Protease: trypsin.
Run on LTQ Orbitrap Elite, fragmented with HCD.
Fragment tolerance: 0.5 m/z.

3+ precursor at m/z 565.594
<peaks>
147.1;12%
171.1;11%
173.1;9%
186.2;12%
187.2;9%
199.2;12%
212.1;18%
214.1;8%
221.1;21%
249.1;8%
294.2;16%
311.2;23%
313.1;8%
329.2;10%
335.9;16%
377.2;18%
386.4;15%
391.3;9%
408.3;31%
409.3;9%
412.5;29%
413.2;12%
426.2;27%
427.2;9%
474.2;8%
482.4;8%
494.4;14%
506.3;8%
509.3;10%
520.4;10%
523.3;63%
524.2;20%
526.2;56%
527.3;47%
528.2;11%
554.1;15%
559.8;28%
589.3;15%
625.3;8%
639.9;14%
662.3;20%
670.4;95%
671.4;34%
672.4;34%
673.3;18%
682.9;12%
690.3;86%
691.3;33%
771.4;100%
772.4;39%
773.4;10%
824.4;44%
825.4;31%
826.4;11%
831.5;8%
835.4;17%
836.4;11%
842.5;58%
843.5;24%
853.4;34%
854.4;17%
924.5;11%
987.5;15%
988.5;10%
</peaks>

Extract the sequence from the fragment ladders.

The precursor's neutral mass is 1693.760 Da, given m/z 565.594 and charge 3+.

y ladder, read from the C-terminal end, beginning with water plus a proton (19.018):
y1 147.1: +128.1 = K/Q
y2 294.2: +147.1 = F
y3 408.3: +114.1 = N
y4 523.3: +115.0 = D
y5 670.4: +147.1 = F
y6 771.4: +101.0 = T
y7 842.5: +71.1 = A
Step from the final y ion to the whole peptide (MH+): 852.3 = a gap that this step does not resolve

b series, N-terminal residue first, counted from a proton (1.007):
b2 199.2: +198.2 = a mass that would fit P + T, or V + V
b3 313.1: +113.9 = N
b(n) 690.3: +377.2 = a gap that this step does not resolve
b(n) 853.4: +163.1 = Y
b(n) 924.5: +71.1 = A

The steps fix (198.2 Da)N(377.2 Da)YATFDNF(K/Q), where a mass stands for residues that they leave open.

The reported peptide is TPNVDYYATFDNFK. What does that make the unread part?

Gap 198.2 -> TP (198.100)
Gap 377.2 -> VDY (377.159)
Its calculated mass is 1693.762 Da, and the precursor gives 1693.760.

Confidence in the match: 0.98
Marked peaks: 147.1 -> y1, 294.2 -> y2, 408.3 -> y3, 523.3 -> y4, 670.4 -> y5, 335.9 -> y5^2+, 771.4 -> y6, 386.4 -> y6^2+, 842.5 -> y7, 199.2 -> b2, 313.1 -> b3, 690.3 -> b6, 853.4 -> b7, 924.5 -> b8, 391.3 -> y3-NH3, 506.3 -> y4-NH3, 835.4 -> b7-H2O, 171.1 -> a2, 662.3 -> a6, 559.8 -> p-H2O^3+, 409.3 -> y3 M+1, 524.2 -> y4 M+1, 671.4 -> y5 M+1, 691.3 -> b6 M+1, 772.4 -> y6 M+1, 836.4 -> b7-H2O M+1, 843.5 -> y7 M+1, 854.4 -> b7 M+1